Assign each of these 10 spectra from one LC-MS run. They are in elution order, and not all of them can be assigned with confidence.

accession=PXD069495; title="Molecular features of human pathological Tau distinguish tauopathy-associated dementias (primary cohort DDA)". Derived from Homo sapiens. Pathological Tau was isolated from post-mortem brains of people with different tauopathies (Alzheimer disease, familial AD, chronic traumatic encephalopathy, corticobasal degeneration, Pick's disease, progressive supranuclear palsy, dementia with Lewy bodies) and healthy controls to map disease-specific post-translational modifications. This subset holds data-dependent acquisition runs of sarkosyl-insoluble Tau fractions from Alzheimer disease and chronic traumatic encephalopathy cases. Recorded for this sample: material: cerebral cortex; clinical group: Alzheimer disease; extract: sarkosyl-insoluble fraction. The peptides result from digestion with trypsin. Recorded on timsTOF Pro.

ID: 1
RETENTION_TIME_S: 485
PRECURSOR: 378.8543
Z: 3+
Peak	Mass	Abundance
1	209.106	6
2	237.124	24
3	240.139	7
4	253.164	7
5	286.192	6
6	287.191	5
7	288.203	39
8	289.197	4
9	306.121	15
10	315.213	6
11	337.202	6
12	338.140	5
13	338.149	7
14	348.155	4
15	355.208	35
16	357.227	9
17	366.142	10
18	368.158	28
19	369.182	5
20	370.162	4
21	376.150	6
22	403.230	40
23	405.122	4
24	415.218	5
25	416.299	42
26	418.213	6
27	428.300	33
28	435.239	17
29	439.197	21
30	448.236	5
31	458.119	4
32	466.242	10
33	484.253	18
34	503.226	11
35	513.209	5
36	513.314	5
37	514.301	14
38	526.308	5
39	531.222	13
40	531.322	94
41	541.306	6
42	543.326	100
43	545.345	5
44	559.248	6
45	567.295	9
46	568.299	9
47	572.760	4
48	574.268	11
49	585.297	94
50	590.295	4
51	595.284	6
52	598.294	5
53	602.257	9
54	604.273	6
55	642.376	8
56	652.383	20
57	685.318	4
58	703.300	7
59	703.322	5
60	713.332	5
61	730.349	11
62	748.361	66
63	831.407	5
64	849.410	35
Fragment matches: nothing assigned
Matches: not identified
Neutral mass: 1133.541 Da

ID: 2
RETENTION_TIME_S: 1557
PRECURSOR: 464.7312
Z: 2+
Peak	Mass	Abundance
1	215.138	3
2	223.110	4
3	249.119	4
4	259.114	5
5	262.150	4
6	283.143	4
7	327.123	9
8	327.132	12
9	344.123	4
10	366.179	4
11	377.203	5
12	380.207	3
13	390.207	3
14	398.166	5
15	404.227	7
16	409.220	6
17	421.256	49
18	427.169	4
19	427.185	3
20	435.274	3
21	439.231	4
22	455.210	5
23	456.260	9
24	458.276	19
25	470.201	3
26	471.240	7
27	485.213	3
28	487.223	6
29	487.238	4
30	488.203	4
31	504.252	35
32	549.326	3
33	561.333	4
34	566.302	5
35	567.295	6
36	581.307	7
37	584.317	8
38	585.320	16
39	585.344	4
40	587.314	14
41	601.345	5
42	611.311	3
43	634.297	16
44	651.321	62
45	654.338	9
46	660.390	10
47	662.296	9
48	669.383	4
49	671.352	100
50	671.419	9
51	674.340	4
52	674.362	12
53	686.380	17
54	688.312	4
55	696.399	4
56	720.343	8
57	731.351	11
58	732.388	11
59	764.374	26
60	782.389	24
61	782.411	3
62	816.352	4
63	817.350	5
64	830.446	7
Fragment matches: nothing assigned
Matches: no peptide assigned
Neutral mass: 927.448 Da

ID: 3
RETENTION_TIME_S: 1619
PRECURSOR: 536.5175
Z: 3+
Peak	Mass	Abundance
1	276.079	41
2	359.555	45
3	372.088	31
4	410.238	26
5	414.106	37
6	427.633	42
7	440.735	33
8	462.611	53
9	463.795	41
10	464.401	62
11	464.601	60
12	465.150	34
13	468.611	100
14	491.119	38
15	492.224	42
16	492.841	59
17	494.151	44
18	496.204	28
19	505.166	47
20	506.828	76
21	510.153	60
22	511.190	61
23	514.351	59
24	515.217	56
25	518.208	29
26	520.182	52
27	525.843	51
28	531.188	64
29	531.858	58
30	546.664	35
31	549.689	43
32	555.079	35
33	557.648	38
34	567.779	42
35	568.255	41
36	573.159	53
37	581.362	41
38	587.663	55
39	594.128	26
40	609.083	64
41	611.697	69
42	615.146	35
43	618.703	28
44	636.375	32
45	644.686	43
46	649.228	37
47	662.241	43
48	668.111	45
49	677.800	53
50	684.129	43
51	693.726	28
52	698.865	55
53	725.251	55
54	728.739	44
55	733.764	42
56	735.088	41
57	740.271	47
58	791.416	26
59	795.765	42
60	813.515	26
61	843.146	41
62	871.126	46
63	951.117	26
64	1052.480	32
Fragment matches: nothing assigned
Matches: not identified
Neutral mass: 1606.531 Da

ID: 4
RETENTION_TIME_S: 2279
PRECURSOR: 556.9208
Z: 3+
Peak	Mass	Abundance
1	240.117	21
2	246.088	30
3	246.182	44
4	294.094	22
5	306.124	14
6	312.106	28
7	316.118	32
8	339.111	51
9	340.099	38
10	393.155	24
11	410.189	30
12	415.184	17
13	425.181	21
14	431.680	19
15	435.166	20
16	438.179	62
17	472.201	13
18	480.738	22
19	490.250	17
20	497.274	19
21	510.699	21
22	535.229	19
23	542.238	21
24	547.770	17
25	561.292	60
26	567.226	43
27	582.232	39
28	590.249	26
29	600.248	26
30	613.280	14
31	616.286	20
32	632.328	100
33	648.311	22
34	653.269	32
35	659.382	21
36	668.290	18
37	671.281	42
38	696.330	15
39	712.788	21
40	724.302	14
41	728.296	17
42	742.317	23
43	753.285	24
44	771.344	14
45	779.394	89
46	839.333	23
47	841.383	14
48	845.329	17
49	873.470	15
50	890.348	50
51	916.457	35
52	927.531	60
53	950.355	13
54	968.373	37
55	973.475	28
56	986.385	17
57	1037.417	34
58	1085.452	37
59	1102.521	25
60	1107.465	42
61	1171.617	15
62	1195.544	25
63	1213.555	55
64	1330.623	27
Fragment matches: nothing assigned
Matches: unidentified
Neutral mass: 1667.741 Da

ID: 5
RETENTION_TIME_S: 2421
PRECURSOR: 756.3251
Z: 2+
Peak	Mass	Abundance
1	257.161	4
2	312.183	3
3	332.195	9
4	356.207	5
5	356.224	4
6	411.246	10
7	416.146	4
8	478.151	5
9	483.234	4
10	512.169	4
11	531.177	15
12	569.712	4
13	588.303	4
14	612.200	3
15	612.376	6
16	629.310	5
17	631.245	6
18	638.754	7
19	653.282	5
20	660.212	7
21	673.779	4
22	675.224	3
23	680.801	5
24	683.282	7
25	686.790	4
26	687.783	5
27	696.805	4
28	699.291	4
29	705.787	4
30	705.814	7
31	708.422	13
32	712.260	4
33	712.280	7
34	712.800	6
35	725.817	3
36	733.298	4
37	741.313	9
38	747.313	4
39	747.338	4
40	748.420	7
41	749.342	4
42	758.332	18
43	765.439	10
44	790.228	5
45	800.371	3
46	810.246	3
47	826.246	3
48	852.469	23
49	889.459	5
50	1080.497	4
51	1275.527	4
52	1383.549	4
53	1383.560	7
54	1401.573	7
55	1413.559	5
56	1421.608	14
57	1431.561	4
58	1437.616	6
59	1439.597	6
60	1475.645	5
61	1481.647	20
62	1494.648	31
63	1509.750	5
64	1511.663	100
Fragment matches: nothing assigned
Matches: no confident match
Neutral mass: 1510.636 Da

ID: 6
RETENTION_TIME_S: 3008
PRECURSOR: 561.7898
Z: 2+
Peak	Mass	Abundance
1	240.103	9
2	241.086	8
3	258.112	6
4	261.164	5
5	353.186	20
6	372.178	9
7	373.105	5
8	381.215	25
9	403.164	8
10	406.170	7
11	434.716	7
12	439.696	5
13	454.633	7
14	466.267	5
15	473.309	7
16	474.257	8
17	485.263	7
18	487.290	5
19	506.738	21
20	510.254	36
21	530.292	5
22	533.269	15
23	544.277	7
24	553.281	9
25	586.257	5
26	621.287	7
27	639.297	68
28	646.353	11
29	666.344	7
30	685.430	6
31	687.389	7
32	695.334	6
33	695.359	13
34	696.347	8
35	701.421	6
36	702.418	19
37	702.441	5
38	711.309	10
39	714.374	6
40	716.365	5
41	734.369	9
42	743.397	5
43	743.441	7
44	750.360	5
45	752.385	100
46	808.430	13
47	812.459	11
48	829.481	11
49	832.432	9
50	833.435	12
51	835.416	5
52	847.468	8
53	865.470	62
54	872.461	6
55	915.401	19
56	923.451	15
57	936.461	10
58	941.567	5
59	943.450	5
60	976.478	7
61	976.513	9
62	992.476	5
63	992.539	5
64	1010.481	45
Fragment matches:
* 752.385 = y6
* 639.297 = y5
* 865.470 = y7
* 510.254 = y4
* 381.215 = y3
* 353.186 = b3-H2O
* 372.178 = internal LEE
* 553.281 = precursor-NH3 2+
* 976.513 = y8-NH3
* 734.369 = y6-H2O
* 847.468 = y7-H2O
* 241.086 = b2-NH3
* 621.287 = y5-H2O
* 976.478 = b8
* 485.263 = internal ILEE
* 258.112 = b2
* 466.267 = b4-H2O
Matches:
1) EQILEEFSK (near certain)
Cleavages seen: 6 of 8
Protein: Heterogeneous nuclear ribonucleoprotein Q (SYNCRIP, O60506)
Neutral mass: 1121.565 Da

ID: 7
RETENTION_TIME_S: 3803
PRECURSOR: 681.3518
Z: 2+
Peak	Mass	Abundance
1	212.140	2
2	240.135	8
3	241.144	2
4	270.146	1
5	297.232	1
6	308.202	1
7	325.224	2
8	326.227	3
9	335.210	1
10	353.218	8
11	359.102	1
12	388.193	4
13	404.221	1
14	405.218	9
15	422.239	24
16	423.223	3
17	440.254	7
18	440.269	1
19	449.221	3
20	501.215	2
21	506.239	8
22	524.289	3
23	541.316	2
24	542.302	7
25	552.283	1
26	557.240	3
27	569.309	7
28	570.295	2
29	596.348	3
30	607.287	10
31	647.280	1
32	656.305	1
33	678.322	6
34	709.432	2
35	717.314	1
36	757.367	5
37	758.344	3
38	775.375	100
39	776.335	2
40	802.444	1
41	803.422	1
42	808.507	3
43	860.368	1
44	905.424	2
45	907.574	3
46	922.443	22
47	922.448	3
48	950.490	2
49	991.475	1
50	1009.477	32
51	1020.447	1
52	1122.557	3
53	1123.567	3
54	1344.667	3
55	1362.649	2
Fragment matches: nothing assigned
Matches: none found
Neutral mass: 1360.689 Da

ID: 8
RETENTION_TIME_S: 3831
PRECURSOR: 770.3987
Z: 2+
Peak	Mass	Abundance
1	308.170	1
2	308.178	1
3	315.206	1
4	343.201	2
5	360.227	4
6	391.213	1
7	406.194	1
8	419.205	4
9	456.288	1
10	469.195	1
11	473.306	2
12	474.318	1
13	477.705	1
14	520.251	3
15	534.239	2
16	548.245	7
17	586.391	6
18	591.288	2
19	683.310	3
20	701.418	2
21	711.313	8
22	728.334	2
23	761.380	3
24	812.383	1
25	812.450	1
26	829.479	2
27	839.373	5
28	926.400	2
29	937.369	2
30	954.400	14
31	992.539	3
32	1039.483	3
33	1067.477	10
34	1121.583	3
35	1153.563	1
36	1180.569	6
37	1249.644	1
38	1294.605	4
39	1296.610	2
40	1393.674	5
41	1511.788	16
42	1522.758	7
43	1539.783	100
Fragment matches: nothing assigned
Matches: none found
Neutral mass: 1538.783 Da

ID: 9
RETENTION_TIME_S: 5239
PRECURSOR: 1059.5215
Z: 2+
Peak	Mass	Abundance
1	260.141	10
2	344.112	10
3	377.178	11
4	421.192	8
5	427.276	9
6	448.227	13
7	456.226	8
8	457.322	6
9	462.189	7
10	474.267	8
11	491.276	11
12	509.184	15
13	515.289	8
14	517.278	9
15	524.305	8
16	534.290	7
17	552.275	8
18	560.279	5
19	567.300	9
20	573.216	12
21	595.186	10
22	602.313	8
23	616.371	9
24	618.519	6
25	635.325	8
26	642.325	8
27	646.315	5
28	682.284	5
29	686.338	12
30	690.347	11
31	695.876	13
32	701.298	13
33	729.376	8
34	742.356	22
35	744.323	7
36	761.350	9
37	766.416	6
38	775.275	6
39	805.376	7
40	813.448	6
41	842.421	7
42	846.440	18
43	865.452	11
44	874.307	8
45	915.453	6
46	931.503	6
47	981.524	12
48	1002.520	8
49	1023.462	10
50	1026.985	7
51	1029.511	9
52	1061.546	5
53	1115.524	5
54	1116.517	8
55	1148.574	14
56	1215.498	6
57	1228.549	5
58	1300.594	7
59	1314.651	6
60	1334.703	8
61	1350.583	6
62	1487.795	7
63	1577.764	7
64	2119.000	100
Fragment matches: nothing assigned
Matches: no reliable match
Neutral mass: 2117.028 Da

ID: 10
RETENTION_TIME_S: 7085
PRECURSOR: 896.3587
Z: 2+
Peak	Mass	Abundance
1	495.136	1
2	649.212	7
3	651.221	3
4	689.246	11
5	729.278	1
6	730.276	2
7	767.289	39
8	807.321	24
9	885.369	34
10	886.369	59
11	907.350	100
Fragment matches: nothing assigned
Matches: not identified
Neutral mass: 1790.703 Da